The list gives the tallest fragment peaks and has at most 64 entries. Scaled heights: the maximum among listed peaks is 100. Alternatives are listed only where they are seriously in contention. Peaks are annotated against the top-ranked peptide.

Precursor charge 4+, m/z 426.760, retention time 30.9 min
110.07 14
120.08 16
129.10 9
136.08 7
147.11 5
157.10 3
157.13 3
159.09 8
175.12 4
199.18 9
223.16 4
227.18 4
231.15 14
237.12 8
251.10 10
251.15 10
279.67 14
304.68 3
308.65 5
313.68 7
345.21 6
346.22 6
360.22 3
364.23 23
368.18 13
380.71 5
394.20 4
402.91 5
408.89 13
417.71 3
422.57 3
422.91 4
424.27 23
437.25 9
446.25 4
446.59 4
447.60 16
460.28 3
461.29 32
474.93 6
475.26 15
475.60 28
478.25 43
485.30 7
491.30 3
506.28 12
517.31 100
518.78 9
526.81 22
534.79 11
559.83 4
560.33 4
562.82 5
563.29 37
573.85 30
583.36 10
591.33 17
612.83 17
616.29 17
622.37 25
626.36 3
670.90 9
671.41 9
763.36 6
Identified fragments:
175.12  y1
360.22  y6++
424.27  y7++
517.31  y8++
345.21  y8+++
573.85  y9++
622.37  y10++
670.90  y11++
447.60  y11+++
485.30  y12+++
251.15  b2
364.23  b3
461.29  b4
231.15  b4++
279.67  b5++
346.22  b3-H2O
223.16  a2
199.18  internal LL-CO
227.18  internal LL
110.07  H immonium
159.09  W immonium
Ranked matches:
#1 HLLPPLWKRPPPPR	very high
Mods: none
Chemical formula: C83H130N24O15
Precursor neutral mass: 1703.011 Da

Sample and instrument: The sample: run type: standard. Fragmentation used: HCD. Sample: chemically synthesised peptides.